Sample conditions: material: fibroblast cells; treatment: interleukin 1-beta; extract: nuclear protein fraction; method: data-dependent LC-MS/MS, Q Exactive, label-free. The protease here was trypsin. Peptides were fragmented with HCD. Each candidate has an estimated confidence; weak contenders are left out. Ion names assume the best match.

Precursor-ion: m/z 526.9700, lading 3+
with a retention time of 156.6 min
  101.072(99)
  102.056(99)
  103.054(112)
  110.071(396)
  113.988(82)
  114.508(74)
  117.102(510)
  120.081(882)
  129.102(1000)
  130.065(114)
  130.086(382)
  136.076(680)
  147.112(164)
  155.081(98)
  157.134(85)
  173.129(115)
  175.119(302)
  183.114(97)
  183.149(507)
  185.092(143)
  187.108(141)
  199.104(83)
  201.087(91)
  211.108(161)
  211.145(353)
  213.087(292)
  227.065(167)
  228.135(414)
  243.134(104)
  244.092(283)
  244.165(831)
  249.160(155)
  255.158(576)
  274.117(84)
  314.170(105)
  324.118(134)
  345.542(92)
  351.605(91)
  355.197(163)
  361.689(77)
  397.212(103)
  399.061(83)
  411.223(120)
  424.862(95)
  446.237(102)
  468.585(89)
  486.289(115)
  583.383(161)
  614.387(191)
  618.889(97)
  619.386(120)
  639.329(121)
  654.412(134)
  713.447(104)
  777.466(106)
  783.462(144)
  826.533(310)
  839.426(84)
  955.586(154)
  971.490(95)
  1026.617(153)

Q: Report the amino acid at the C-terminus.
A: Lysine, symbol K.

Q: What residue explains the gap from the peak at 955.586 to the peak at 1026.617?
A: Subtraction gives 71.031, which matches the residue mass of alanine (A) (71.037).

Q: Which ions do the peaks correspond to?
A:
  101.072 imm Q
  102.056 imm E
  129.102 y1-H2O+
  130.086 y1-NH3+
  147.112 y1+
  187.108 y3++
  211.108 b2-NH3+
  228.135 b2+
  244.165 y2+
  314.170 int(LAE)
  355.197 y3-H2O+
  411.223 int(PLAE)
  486.289 y4+
  614.387 y5+
  618.889 y11++
  619.386 y11++ iso1
  713.447 y6+
  826.533 y7+
  955.586 y8+
  1026.617 y9+

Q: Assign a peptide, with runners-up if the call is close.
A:
1) VQDPLAELVKIEPK (probable)

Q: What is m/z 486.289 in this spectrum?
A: m/z 486.289 is identified as y4+, representing the last 4 residues (IEPK), charge 1+.

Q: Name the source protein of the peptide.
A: S1 RNA-binding domain-containing protein 1 (SRBD1, Q8N5C6), residues 662 to 675.

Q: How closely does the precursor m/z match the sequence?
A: Computed m/z 526.9749, giving -9.3 ppm error.

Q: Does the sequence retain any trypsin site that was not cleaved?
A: 1, after K10.